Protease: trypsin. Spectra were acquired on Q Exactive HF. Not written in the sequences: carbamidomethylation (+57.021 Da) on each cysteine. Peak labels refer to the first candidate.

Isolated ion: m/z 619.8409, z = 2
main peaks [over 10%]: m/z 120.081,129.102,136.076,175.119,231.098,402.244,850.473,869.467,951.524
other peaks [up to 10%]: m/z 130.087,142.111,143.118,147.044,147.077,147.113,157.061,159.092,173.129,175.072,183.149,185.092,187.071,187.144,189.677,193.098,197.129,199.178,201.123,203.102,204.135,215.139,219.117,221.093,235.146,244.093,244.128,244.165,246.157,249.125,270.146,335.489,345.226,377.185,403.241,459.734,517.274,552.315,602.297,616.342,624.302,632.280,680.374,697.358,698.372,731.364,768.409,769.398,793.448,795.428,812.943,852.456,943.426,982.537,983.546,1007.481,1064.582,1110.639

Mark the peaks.
y1 at 175.119 | y4 at 552.315 | y5 at 680.374 | y6 at 793.448 | y7 at 850.473 | y8 at 951.524 | b2 at 175.072 | b10 at 1064.582 | b2-H2O at 157.061 | b3-H2O at 270.146 | a2 at 147.077 | int. SL-CO at 173.129 | int. LT-CO at 187.144 | int. LT-H2O at 197.129 | int. SL at 201.123 | int. LT at 215.139 | immonium Y at 136.076

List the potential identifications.
1) SSLTGLQYTLR - high, 99%

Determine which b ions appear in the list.
b2 and b10.

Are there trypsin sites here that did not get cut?
Missed cleavages: none.

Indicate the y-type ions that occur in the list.
y1, y4, y5, y6, y7 and y8.

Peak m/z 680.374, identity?
The peak at m/z 680.374 belongs to y5, i.e. the last 5 residues (QYTLR), charge 1+.